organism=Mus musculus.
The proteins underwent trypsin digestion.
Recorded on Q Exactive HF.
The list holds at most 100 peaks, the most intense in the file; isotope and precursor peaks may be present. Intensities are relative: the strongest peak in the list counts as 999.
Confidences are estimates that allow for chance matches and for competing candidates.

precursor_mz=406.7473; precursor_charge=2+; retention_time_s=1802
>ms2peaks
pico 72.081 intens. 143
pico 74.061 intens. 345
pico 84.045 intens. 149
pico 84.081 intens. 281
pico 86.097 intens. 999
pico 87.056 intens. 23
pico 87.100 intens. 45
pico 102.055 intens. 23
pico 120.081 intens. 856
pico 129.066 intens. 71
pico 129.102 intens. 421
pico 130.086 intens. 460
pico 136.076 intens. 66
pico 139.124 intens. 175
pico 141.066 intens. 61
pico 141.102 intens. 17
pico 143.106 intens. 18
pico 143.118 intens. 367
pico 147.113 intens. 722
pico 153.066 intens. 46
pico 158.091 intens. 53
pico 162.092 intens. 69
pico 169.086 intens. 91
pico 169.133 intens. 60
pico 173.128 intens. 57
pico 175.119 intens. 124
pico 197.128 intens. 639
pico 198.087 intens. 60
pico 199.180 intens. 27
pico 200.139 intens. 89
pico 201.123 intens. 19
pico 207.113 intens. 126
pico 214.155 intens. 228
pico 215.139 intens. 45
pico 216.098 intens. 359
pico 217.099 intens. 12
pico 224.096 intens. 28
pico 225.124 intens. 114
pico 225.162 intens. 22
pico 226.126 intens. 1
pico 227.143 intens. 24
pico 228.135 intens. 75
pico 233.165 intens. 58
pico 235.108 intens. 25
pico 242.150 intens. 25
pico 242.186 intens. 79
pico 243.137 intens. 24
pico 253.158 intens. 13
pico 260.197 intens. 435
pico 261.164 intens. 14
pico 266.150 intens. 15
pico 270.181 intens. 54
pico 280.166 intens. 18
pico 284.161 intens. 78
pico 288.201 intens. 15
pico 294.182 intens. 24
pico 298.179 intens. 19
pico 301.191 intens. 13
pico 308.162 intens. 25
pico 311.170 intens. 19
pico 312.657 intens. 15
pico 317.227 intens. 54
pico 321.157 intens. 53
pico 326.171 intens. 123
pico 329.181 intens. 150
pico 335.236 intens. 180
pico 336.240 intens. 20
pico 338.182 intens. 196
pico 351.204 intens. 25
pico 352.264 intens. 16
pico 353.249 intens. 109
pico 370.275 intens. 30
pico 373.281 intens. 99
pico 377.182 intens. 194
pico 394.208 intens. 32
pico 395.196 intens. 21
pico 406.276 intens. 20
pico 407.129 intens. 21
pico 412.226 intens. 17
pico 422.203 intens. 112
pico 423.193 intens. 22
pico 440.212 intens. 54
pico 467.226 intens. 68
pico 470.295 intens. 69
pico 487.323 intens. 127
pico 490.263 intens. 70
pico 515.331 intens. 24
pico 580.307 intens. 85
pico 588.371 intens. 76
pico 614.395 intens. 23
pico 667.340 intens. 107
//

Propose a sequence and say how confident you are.
(pyro)-QLTNILK
How sure: high, 98%
Competing matches: none found

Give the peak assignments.
immonium T = 74.061, a1 = 84.045, immonium K-NH3 = 84.081, immonium L/I = 86.097, immonium N = 87.056, immonium L/I isotope = 87.100, y1-H2O = 129.102, y1-NH3 = 130.086, y1 = 147.113, a2 = 197.128, int(TN-H2O) = 198.087, int(NI-CO) = 200.139, b2-H2O = 207.113, int(LT) = 215.139, int(TN) = 216.098, int(TN) isotope = 217.099, b2 = 225.124, b2 isotope = 226.126, int(NI) = 228.135, y2-H2O = 242.186, y2 = 260.197, a3 = 298.179, b3-H2O = 308.162, int(LTN-H2O) = 311.170, b3 = 326.171, int(LTN) = 329.181, y3 = 373.281, b4-H2O = 422.203, b4 = 440.212, y4-NH3 = 470.295, y4 = 487.323, y5 = 588.371

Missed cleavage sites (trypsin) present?
None were missed.

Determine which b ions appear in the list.
b2, b3 and b4.

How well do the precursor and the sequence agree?
Theoretical m/z 406.7475; mass error -0.4 ppm.